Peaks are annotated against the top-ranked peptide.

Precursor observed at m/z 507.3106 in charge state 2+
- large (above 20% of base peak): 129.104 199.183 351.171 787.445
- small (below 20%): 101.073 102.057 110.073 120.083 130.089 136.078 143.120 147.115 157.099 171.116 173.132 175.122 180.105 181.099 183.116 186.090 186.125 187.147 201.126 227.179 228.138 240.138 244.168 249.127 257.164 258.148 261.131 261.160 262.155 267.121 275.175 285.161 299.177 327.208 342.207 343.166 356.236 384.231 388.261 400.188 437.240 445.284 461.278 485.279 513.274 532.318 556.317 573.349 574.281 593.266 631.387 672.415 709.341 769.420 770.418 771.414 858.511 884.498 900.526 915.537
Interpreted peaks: Imm-Q at 101.073 | y1-H2O at 129.104 | y1-NH3 at 130.089 | y1 at 147.115 | a2 at 199.183 | b2 at 227.179 | y2-H2O at 257.164 | y2-NH3 at 258.148 | y2 at 275.175 | internal VQG at 285.161 | internal QGI at 299.177 | b3 at 342.207 | internal DVQ at 343.166 | y3 at 388.261 | internal DVQG at 400.188 | y4 at 445.284 | y5-NH3 at 556.317 | y5 at 573.349 | y6 at 672.415 | y7-NH3 at 770.418 | y7 at 787.445 | y8 at 900.526
Peptide call: IIDVQGIQK (prob. 99%)
Formula: C45H80N12O14 | Precursor error: +14.7 ppm | Intensity explained: 64% | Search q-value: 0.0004 | Stretches of unproven order: none

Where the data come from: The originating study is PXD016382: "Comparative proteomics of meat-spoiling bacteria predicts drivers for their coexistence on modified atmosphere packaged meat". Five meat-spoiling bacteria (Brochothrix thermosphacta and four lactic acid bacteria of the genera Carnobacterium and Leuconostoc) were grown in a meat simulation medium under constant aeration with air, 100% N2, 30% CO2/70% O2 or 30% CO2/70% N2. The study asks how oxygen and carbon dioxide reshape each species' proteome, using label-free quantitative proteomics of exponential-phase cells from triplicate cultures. Sample details: material: bacterial cells; medium: meat simulation medium; time: exponential growth phase. Proteins were cut into peptides with trypsin. Mass spectrometer Q Exactive HF-X, fragmentation HCD.